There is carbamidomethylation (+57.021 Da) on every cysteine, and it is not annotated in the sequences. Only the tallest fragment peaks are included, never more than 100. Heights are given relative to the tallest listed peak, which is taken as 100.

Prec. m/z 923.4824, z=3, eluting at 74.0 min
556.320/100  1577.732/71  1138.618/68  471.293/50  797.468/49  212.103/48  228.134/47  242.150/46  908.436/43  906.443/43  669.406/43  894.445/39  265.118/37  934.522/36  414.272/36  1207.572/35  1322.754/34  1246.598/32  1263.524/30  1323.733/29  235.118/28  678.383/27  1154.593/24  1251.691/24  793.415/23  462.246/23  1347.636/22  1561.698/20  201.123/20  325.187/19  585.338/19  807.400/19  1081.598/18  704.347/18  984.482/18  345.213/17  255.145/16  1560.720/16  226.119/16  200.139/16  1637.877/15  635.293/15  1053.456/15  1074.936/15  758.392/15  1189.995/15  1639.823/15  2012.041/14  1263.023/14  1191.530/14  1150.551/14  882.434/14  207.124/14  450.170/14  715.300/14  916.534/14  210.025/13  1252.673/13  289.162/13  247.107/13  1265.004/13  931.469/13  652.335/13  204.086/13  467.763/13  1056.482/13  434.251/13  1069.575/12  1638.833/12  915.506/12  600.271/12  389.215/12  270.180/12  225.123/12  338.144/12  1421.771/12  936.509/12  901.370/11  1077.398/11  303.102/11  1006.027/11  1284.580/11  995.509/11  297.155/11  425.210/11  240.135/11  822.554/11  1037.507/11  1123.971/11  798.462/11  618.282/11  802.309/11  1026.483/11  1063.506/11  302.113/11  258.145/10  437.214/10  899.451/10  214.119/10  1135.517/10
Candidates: {"GVAPHPQAPEFSEVALGFHQLPGIGGR": 0.99}
Formula: C126H190N36O35; Precursor mass error: +2.1 ppm; Explained intensity: 33%; Backbone bonds with an ion: 16 of 26; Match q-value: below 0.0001; From protein: Uncharacterized protein (IQCN, A0AC11ESG5); Residues: 2081-2107; Organism: Ovis aries; Residues whose order the peaks leave open: G1-A3, P6-A8, P9-E10, S12-E13, P22-I24, G25-R27
Fragment annotation: 200.139 (a3) | 228.134 (b3) | 242.150 (int(ALG)) | 289.162 (y3) | 297.155 (int(PQA)) | 325.187 (b4) | 389.215 (int(ALGF)) | 434.251 (a5) | 462.246 (b5) | 467.763 (y9++) | 556.320 (y6) | 669.406 (y7) | 758.392 (b8) | 797.468 (y8) | 807.400 (b16-NH3++) | 934.522 (y9) | 984.482 (b10) | 1006.027 (y19++) | 1081.598 (y10) | 1138.618 (y11) | 1251.691 (y12) | 1322.754 (y13) | 1347.636 (b13) | 1637.877 (y16)

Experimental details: The sample originates from Ovis aries. The enzyme used for digestion was trypsin. These spectra were measured on Q Exactive Plus.